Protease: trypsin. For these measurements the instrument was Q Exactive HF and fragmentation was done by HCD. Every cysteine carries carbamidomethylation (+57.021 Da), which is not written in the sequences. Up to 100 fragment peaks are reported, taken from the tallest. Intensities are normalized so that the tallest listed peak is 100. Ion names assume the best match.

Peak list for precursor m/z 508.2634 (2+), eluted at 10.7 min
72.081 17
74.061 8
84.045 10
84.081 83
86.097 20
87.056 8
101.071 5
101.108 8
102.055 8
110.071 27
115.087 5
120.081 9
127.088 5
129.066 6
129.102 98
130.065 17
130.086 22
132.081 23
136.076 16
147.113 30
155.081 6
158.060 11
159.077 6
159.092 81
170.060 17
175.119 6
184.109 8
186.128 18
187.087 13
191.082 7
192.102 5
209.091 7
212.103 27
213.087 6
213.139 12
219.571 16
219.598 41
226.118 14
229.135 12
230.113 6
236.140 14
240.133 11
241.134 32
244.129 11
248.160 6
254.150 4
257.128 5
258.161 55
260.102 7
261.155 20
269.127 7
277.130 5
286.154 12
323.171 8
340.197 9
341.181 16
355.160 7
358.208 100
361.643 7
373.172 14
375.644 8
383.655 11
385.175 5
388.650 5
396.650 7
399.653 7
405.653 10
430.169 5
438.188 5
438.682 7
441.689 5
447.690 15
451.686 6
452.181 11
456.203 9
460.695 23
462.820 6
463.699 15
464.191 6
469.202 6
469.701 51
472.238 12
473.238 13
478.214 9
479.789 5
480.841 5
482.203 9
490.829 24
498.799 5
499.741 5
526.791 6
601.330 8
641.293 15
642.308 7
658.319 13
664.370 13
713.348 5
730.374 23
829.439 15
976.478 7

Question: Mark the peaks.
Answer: {"imm V": 72.081, "imm E-H2O": 84.045, "imm K-NH3": 84.081, "imm N": 87.056, "imm K": 101.108, "imm E": 102.055, "y1-H2O": 129.102, "y1-NH3": 130.086, "y1": 147.113, "imm W": 159.092, "y2-NH3": 244.129, "a2": 258.161, "y2": 261.155, "b2": 286.154, "y3-H2O": 340.197, "y3-NH3": 341.181, "internal EKD-H2O": 355.160, "y3": 358.208, "internal EKD": 373.172, "internal VEKD": 472.238, "y4": 473.238, "y5": 601.330, "b5-NH3": 641.293, "b5": 658.319, "y6-NH3": 713.348, "y6": 730.374, "y7": 829.439}

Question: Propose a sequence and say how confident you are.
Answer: WVEKDPNK [almost certain, 99%]

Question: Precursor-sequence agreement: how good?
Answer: Theory gives m/z 508.2640; the error is then -1.2 ppm.

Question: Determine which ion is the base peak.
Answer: mz=358.208; ion=y3; description=the last 3 residues (PNK), charge 1+

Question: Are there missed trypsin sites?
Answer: 1, located after K4.